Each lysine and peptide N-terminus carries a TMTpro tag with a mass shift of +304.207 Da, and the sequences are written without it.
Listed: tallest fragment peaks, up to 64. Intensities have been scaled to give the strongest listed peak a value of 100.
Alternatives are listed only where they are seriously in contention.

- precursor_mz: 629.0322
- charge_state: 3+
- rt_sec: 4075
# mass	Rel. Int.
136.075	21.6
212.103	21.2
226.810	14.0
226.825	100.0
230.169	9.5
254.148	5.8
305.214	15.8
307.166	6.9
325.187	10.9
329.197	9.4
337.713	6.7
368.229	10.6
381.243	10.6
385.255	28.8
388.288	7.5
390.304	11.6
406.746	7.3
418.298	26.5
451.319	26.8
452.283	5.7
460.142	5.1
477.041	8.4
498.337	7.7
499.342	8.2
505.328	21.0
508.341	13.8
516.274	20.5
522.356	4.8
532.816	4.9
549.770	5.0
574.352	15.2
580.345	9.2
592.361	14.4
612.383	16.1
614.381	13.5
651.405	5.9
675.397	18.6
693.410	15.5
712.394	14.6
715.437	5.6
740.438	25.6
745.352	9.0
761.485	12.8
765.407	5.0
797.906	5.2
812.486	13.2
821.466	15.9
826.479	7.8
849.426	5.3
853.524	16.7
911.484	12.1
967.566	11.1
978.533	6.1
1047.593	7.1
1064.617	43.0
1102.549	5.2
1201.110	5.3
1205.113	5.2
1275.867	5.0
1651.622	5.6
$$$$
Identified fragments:
385.255: y3
498.337: y4
612.383: y5
740.438: y6
853.524: y7
967.566: y8
1064.617: y9
532.816: y9 2+
418.298: b1
505.328: b2
592.361: b3
693.410: b4
821.466: b5
368.229: y3-NH3
1047.593: y9-NH3
574.352: b3-H2O
675.397: b4-H2O
390.304: a1
325.187: int(PNL)
305.214: intact tag
Hits:
#1 LSSTQPNLQNIPIR | 0.99
PTMs: only the fixed ones
Chemical formula: C76[13C]7H142N22[15N]2O25
Calculated mass: 1884.0754 Da
Precursor mass error: -0.3 ppm
Share of listed intensity explained: 42%
Protein match: DNA polymerase I (polA, Q6MPP6)
Protein's organism: Bdellovibrio bacteriovorus
Residues whose order the peaks leave open: P12-R14

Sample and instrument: The sample is from Bdellovibrio bacteriovorus HD100. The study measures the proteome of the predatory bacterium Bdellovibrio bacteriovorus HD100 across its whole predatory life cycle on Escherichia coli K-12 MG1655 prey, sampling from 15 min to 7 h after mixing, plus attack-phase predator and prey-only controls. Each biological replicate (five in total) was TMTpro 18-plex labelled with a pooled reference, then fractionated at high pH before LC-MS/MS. Experimental condition: strain: HD100 and K-12 MG1655; material: cell pellet; genotype: wild type; medium: Ca/HEPES buffer. The sample was digested using trypsin. Analysis was carried out on Orbitrap Fusion Lumos.